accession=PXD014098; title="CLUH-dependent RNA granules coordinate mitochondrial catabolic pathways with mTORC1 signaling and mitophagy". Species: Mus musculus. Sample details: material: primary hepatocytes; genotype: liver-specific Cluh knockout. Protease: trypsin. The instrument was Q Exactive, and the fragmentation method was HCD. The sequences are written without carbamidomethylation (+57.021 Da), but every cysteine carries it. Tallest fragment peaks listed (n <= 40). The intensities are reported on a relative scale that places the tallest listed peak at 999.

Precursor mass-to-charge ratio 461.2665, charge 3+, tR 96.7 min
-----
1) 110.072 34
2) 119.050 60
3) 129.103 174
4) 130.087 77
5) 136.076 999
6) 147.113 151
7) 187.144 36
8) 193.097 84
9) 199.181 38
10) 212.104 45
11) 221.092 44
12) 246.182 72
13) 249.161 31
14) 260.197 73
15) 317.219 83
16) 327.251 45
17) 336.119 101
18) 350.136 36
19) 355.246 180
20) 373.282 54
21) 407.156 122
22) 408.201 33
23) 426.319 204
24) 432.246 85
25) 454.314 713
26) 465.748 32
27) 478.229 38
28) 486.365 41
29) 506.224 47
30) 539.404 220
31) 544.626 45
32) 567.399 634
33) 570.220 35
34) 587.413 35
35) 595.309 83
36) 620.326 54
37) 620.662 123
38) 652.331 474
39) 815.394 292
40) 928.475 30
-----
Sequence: RVVVLYGYDAVK
Posterior probability: 99%
Alternative assignments: none in contention
Calculated monoisotopic mass: 1380.7765 Da
Intensity explained: 86%
Bond coverage: 9 of 11
Observed mass: 1380.778 Da
Peak assignments: 136.076 [Y immonium]; 454.314 [b4]; 567.399 [b5]; 652.331 [y6]; 815.394 [y7]; 539.404 [a5]; 426.319 [a4]; 355.246 [b3]; 129.103 [y1-H2O]; 147.113 [y1]; 407.156 [internal-GYDA]; 336.119 [internal-GYD]; 432.246 [y4]; 193.097 [internal-YG-CO]; 595.309 [y5]; 317.219 [y3]; 130.087 [y1-NH3]; 246.182 [y2]; 327.251 [a3]; 221.092 [internal-YG]; 350.136 [internal-YDA]; 408.201 [y7(2+)]; 928.475 [y8]